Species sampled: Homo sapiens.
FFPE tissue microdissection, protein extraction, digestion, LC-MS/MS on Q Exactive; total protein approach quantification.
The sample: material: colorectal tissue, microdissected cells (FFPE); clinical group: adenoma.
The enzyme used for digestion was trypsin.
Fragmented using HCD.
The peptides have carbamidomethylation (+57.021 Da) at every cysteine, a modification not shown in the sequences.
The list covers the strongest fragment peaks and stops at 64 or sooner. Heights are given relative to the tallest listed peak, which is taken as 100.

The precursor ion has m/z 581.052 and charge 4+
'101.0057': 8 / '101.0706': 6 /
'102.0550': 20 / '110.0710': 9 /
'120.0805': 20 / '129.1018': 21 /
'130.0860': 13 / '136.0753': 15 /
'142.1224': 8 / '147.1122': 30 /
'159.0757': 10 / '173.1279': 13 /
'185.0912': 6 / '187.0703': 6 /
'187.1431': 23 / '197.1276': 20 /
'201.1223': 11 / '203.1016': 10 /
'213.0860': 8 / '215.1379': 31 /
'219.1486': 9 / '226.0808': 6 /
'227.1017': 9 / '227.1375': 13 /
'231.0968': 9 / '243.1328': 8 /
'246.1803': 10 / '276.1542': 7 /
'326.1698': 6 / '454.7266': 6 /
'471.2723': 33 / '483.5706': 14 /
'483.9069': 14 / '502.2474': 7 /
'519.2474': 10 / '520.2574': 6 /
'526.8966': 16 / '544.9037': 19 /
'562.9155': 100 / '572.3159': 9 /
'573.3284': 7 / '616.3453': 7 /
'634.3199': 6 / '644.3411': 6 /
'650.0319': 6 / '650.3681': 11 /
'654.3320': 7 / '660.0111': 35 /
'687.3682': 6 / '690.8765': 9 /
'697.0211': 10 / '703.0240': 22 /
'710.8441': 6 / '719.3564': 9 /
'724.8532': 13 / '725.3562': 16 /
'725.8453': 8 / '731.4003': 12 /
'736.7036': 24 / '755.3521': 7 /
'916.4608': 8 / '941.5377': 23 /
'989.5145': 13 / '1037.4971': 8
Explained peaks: y1 +K (147.1122), y2 +V (246.1803), y6 (731.4003), y8 +PL (941.5377), y8^2 (471.2723), y17^2 (989.5145), y17^3 (660.0111), y18^3 +E (703.0240), y19^3 +T (736.7036), b2 +IT (215.1379), y1-H2O (129.1018), y1-NH3 (130.0860), b2-H2O (197.1276), b3-H2O (326.1698), a2 (187.1431), imm E (102.0550)
Sequence: ITEPLREGPEEEPLAEREVK
Match probability: 0.90
Alternative assignments: none found
Monoisotopic mass: 2320.1911 Da; Intensity explained: 38%; Taxon: Homo sapiens; Neutral mass: 2320.179 Da; Order not fixed by the main ion series: P4-E12, P13-L14, A15-E18